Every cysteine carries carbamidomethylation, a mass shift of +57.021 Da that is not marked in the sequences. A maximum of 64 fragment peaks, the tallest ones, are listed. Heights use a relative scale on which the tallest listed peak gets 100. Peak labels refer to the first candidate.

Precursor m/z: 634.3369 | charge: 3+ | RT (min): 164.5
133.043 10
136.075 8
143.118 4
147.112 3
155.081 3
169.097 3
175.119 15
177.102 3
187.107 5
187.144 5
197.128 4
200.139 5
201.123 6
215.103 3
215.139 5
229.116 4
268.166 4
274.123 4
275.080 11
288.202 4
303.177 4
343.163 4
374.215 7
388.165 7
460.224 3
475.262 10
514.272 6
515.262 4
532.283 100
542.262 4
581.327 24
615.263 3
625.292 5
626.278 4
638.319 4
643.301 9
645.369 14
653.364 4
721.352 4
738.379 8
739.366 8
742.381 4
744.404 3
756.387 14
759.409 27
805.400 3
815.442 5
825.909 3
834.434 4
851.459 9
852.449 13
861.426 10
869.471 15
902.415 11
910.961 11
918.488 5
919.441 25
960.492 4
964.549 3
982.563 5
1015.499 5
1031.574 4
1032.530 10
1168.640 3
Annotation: 175.119: y1+, 303.177: y2+, 374.215: y3+, 475.262: y4+, 532.283: y5+, 645.369: y6+, 759.409: y7+, 919.441: y8+, 460.224: y8++, 1032.530: y9+, 215.139: b2+, 643.301: b6+, 756.387: b7+, 869.471: b8+, 982.563: b9+, 514.272: y5-H2O+, 515.262: y5-NH3+, 742.381: y7-NH3+, 902.415: y8-NH3+, 1015.499: y9-NH3+, 197.128: b2-H2O+, 268.166: b3-H2O+, 625.292: b6-H2O+, 626.278: b6-NH3+, 738.379: b7-H2O+, 739.366: b7-NH3+, 851.459: b8-H2O+, 852.449: b8-NH3+, 964.549: b9-H2O+, 187.144: a2+, 201.123: int DL-CO, 229.116: int DL, 274.123: int LC, 275.080: int CN, 388.165: int LCN, 133.043: immonium C(cam)
Proposed peptides:
- LTANQDLLLCNIGTAQR, confident
Chemical formula: C79H137N25O27S | Calculated monoisotopic mass: 1899.9836 Da | Mass error: +2.7 ppm | Explained intensity: 73% | Bond coverage: 12 of 16 | Order not shown by the fragments: L1-T2, A3-D6

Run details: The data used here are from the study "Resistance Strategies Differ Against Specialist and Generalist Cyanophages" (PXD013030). Sample conditions: organism: Synechococcus; treatment: uninfected. Digest: trypsin. Fragmentation was carried out by HCD, with Q Exactive as the instrument.